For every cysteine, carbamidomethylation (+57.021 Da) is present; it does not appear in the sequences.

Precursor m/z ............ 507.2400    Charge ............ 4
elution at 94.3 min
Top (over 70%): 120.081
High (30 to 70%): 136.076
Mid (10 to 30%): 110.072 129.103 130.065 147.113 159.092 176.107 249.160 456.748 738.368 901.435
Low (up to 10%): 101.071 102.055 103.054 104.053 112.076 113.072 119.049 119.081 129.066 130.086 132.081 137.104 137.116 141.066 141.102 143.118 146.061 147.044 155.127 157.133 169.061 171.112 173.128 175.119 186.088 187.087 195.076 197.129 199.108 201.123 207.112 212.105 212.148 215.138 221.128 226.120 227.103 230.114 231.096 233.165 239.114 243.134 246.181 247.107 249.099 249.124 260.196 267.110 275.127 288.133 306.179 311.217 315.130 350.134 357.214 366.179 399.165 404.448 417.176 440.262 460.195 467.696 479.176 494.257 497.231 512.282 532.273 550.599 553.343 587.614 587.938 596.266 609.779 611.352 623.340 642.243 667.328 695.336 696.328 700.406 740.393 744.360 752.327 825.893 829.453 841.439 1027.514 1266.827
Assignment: FTQYDKN(deam)TWTEVHEVK
P(correct): 0.40
Next best: FTQ(deam)YDKNTWTEVHEVK - 0.25; FTQYDKNTWTEVHEVK with an M+1 precursor - 0.25
Protein: L-amino-acid oxidase (IL4I1, Q96RQ9) | Protein positions: 138-153 | Organism: Homo sapiens | Precursor neutral mass: 2024.931 Da
What each peak is (first sequence): 147.113 (y1), 246.181 (y2), 512.282 (y4), 611.352 (y5), 306.179 (y5²⁺), 740.393 (y6), 841.439 (y7), 1027.514 (y8), 550.599 (y13³⁺), 249.124 (b2), 129.103 (y1-H2O), 130.086 (y1-NH3), 357.214 (y3-H2O), 221.128 (a2), 212.105 (internal TQ-H2O), 230.114 (internal TQ), 231.096 (internal TE), 239.114 (internal HE-CO), 249.099 (internal HE-H2O), 267.110 (internal HE), 288.133 (internal TW), 366.179 (internal EVH), 399.165 (internal WTE-H2O), 417.176 (internal WTE), 101.071 (immonium Q), 102.055 (immonium E), 110.072 (immonium H), 120.081 (immonium F), 136.076 (immonium Y), 159.092 (immonium W)

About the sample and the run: The material is from Homo sapiens. Recorded for this sample: material: formalin-fixed paraffin-embedded tumor tissue; clinical group: diffuse large B-cell lymphoma; mixed: patient tumor and super-SILAC cell line standard; extract: tryptic peptides, strong anion exchange fractionation. Proteins were subjected to digestion with trypsin. Fragmentation: HCD.